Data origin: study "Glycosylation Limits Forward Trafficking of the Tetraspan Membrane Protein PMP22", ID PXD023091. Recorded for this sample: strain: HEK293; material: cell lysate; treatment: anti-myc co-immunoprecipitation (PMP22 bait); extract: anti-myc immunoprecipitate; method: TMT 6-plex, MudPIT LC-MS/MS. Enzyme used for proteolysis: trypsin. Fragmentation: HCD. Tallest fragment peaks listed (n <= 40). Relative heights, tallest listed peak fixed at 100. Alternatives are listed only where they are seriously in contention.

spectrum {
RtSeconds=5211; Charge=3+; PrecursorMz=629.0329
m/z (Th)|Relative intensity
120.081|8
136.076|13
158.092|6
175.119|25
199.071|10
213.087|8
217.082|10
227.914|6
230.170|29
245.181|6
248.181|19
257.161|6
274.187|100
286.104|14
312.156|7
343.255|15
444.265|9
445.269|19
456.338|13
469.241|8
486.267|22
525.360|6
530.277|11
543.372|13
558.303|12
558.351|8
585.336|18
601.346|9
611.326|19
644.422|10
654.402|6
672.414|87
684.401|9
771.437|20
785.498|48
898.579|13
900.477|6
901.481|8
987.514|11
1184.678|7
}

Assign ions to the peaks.
175.119 (y(1) +R), 274.187 (y(2) +V), 486.267 (y(4) +PD), 585.336 (y(5) +V), 684.401 (y(6) +V), 771.437 (y(7) +S), 900.477 (y(8) +E), 987.514 (y(9) +S), 343.255 (b(1) +[TMT6plex]-L), 456.338 (b(2) +I), 543.372 (b(3) +S), 672.414 (b(4) +E), 785.498 (b(5) +I), 898.579 (b(6) +L), 158.092 (y(1)-NH3), 257.161 (y(2)-NH3), 469.241 (y(4)-NH3), 525.360 (b(3)-H2O), 654.402 (b(4)-H2O), 644.422 (a(4)), 199.071 (internal SE-H2O), 213.087 (internal PD), 217.082 (internal SE), 312.156 (internal VPD), 230.170 (intact tag)

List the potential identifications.
[TMT6plex]-LISEILSESVVPDVR (confident, 99%)

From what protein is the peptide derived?
SWI/SNF-related matrix-associated actin-dependent regulator of chromatin subfamily E member 1 (SMARCE1, Q969G3), residues 202 to 216.